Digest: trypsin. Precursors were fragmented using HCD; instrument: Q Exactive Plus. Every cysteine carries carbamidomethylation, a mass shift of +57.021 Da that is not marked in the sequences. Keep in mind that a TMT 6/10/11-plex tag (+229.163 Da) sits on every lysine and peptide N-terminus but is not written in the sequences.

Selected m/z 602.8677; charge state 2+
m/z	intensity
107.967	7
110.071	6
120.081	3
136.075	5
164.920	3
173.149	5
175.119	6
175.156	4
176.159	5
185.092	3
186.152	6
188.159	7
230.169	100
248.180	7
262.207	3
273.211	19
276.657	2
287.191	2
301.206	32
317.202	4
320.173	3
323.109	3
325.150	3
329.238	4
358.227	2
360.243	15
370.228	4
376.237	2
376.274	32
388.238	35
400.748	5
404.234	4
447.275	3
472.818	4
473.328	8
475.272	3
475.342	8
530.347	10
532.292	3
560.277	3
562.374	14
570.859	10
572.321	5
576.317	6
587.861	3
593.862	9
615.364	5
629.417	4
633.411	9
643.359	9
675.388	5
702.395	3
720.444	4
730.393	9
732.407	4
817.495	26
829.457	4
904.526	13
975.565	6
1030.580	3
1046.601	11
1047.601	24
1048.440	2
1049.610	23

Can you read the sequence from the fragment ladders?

The precursor sits at m/z 602.8677 with charge 2+, so the neutral mass is 1203.721 Da.

Reading from the C-terminal end, the y series starts at water plus a proton (19.018):
y1 376.274: +357.256 = K(+229.16)
y2 475.342: +99.068 = V
y3 562.374: +87.032 = S
y4 633.411: +71.037 = A
y5 720.444: +87.033 = S
y6 817.495: +97.051 = P
y7 904.526: +87.031 = S
Gap between the last y ion and the whole peptide (MH+): 300.20 = A with the terminal +229.16

b ladder, starting at 1.007 for a proton, read from the N-terminus:
b1 301.206: +300.199 = A with the terminal +229.16
b2 388.238: +87.032 = S
b4 572.321: +184.083 = a gap that may be P + S (this step gives no order)
b5 643.359: +71.038 = A
b6 730.393: +87.034 = S
b7 829.457: +99.064 = V
From: last b ion; to: whole peptide (MH+ - H2O); difference: 357.26 = K(+229.16)

The peptide assignment is ASPSASVK, for which the calculated mass is 1203.723 Da.

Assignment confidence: 0.99
Interpreted peaks: 376.274 (y1 +K); 475.342 (y2 +V); 562.374 (y3 +S); 633.411 (y4 +A); 720.444 (y5 +S); 817.495 (y6 +P); 904.526 (y7 +S); 301.206 (b1 +A); 388.238 (b2 +S); 572.321 (b4 +PS); 643.359 (b5 +A); 730.393 (b6 +S); 829.457 (b7 +V); 370.228 (b2-H2O); 273.211 (a1); 360.243 (a2); 615.364 (a5); 702.395 (a6); 593.862 (precursor-H2O²⁺); 185.092 (int(SP)); 230.169 (cleaved tag)